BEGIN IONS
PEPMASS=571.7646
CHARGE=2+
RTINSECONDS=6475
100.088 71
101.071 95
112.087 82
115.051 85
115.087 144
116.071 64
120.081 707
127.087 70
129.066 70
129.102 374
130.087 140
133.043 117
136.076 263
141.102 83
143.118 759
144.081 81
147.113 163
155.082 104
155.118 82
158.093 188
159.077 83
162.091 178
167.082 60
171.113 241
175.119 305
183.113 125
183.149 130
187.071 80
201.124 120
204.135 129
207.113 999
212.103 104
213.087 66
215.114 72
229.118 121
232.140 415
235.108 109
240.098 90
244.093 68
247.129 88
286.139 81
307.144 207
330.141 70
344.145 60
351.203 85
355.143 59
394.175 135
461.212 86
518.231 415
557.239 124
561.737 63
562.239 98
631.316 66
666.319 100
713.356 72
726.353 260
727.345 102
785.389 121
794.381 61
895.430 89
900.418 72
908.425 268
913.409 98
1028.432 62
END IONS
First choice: SFGGQSNNFGK (95%)
Mods: none
Molecular formula: C49H71N15O17
Mass error: -0.5 ppm
Cleavages seen: 6 of 10
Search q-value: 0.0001
Peak identities: imm Q at 101.071, imm F at 120.081, y1-18 at 129.102, y1-17 at 130.087, y1 at 147.113, y2 at 204.135, a2 at 207.113, b2 at 235.108, internal-QSN at 330.141, y3 at 351.203, y6 at 666.319, y7 at 794.381, y9 at 908.425
Apparently also in the isolation window: LDDAGIYSC(+57.02)K, charge 2, m/z 571.26; its peaks: b2 at 229.118, y2 at 307.144, b3 at 344.145, y3 at 394.175, y4 at 557.239, y6 at 727.345, y8 at 913.409, y9 at 1028.432

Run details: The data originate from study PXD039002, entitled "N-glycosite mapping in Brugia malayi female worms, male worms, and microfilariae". organism=Brugia malayi. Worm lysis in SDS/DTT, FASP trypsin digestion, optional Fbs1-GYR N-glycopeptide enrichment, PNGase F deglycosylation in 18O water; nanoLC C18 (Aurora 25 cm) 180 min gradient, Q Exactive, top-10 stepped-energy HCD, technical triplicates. Conditions of this sample: material: whole worms; time: adult male; treatment: PNGase F deglycosylation in 18O water; extract: total tryptic peptides (no enrichment). The protein sample was treated with trypsin for digestion. Which instrument? Q Exactive.